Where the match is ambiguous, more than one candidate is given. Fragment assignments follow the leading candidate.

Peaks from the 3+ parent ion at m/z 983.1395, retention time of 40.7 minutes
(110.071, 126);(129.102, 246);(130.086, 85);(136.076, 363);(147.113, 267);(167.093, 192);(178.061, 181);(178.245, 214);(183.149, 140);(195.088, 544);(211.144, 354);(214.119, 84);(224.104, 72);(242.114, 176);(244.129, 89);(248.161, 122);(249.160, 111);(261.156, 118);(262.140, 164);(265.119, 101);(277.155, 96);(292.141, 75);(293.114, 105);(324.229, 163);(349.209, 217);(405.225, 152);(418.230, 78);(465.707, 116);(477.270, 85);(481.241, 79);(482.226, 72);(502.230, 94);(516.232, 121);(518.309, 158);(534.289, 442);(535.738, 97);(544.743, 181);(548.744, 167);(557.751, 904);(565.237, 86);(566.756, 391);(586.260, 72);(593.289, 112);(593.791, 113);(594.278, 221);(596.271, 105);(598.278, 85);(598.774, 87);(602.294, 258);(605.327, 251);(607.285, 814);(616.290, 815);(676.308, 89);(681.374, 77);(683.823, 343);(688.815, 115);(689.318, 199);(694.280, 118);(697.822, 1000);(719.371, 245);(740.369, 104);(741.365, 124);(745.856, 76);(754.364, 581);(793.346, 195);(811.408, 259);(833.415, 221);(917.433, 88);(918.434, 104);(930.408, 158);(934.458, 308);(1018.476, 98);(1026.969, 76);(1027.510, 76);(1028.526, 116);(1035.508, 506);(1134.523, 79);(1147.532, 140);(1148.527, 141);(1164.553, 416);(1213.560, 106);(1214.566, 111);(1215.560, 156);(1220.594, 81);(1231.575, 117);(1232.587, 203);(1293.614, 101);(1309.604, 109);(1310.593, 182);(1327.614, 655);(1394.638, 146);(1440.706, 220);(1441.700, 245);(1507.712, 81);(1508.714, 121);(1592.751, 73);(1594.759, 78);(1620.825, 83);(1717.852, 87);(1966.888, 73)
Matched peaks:
y(1)	147.113
y(2)	248.161
y(3)	349.209
y(4)	477.270
y(5)	534.289
y(6)	605.327
y(7)	719.371
y(8)	833.415
y(9)	934.458
y(10)	1035.508
y(11)	1164.553
y(12)	1327.614
y(13)	1440.706
b(2)	242.114
b(5)	565.237
b(6)	694.280
b(7)	793.346
b(8)	930.408
b(8)++	465.707
b(9)++	516.232
b(10)++	566.756
b(11)	1231.575
b(11)++	616.290
b(12)	1394.638
b(12)++	697.822
b(13)	1507.712
b(13)++	754.364
y(1)-H2O	129.102
y(1)-NH3	130.086
y(9)-NH3	917.433
y(10)-NH3	1018.476
y(11)-NH3	1147.532
y(12)-H2O	1309.604
y(12)-NH3	1310.593
b(2)-H2O	224.104
b(10)-H2O++	557.751
b(11)-H2O	1213.560
b(11)-H2O++	607.285
b(12)-H2O++	688.815
b(13)-NH3++	745.856
a(2)	214.119
internal YL-CO	249.160
internal YE-CO	265.119
internal YL	277.155
internal YE	293.114
imm. H	110.071
imm. Y	136.076
y(11)-NH3 M+1	1148.527
b(11)-H2O M+1	1214.566
b(11)-H2O M+2	1215.560
y(13) M+1	1441.700
b(13) M+1	1508.714
Best hit: (+26)-NTADHEVHTTVYLIYETTNNAGQTTK
Posterior probability: 0.70
Lower-ranked matches: other 0.30

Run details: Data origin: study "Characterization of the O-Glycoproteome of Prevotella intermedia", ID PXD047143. Sample origin: Prevotella intermedia ATCC 25611 = DSM 20706. Recorded for this sample: strain: ATCC 25611. Cleaved with trypsin. Instrument | Orbitrap Fusion Lumos.